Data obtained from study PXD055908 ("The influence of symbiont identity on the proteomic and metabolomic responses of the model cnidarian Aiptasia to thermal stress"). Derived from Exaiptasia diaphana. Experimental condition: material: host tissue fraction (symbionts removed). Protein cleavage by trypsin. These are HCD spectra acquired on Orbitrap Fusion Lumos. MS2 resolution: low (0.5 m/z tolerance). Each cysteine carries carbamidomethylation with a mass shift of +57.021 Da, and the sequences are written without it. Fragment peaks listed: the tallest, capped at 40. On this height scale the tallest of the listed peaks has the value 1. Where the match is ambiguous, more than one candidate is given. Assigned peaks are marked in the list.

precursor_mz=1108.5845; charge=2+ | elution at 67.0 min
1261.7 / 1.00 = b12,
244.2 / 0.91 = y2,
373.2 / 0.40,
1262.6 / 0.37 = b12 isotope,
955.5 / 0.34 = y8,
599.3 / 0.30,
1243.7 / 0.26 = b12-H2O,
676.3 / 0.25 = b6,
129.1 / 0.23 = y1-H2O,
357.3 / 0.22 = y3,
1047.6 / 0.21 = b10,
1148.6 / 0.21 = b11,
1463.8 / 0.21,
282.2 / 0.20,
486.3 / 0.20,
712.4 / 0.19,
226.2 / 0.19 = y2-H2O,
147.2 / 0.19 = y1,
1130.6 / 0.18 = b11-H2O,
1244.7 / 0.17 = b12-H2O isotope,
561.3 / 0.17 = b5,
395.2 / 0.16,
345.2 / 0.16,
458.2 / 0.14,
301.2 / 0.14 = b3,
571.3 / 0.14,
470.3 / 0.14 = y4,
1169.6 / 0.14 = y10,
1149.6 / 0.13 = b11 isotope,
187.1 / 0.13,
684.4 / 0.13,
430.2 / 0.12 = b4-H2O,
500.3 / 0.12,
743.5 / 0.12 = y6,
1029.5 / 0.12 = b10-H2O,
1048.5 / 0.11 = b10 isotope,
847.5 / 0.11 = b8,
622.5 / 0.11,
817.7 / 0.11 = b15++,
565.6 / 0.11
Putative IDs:
1. KGDFLDGNSLTLPDCILLPK - very strong, 99%
PTMs: only the fixed ones | Elemental formula: C99H162N24O31S | Calculated monoisotopic mass: 2215.1559 Da | Precursor error: -0.6 ppm | Share of listed intensity explained: 69% | Cleavages seen: 13 of 19